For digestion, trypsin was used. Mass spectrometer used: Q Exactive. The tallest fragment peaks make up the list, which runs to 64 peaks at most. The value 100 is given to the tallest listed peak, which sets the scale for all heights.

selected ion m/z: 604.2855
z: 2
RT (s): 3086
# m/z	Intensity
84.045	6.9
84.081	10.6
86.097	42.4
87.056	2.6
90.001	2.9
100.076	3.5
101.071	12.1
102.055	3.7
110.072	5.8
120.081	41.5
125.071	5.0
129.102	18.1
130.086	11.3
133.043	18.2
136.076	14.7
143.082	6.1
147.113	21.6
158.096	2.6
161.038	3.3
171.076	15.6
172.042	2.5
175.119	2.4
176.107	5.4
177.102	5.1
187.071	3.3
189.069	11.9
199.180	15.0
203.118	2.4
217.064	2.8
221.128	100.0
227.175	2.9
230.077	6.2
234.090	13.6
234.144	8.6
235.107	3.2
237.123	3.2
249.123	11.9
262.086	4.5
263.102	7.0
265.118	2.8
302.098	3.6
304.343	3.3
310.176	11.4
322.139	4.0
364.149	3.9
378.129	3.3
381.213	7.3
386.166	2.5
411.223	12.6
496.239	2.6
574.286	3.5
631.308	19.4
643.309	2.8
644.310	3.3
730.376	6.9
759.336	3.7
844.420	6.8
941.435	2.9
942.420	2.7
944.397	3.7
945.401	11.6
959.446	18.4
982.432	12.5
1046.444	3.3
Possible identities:
1. TFDNVGYTYK (99%)
Modifications: none | Elemental formula: C56H78N12O18 | Monoisotopic mass: 1206.5557 Da | Precursor mass error: +0.6 ppm | Share of listed intensity explained: 56% | Bond coverage: 8 of 9 | Order not fixed by the main ion series: T1-F2
Annotated peaks:
- immonium K-NH3, 84.081
- immonium N, 87.056
- immonium F, 120.081
- y1-H2O, 129.102
- y1-NH3, 130.086
- immonium Y, 136.076
- y1, 147.113
- a2, 221.128
- internal-DN, 230.077
- internal-FD-CO, 235.107
- internal-YT-CO, 237.123
- b2, 249.123
- internal-FD, 263.102
- internal-YT, 265.118
- y2, 310.176
- internal-GYT, 322.139
- b3, 364.149
- internal-DNVG, 386.166
- y3, 411.223
- y4, 574.286
- y5, 631.308
- y6, 730.376
- y7, 844.420
- y8-H2O, 941.435
- y8-NH3, 942.420
- y8, 959.446
Probable co-eluting peptide: C(cam)TGEDFDFSK (2+), giving y2 234.144, b2 262.086, y3 381.213, y4 496.239, y5 643.309, y8 944.397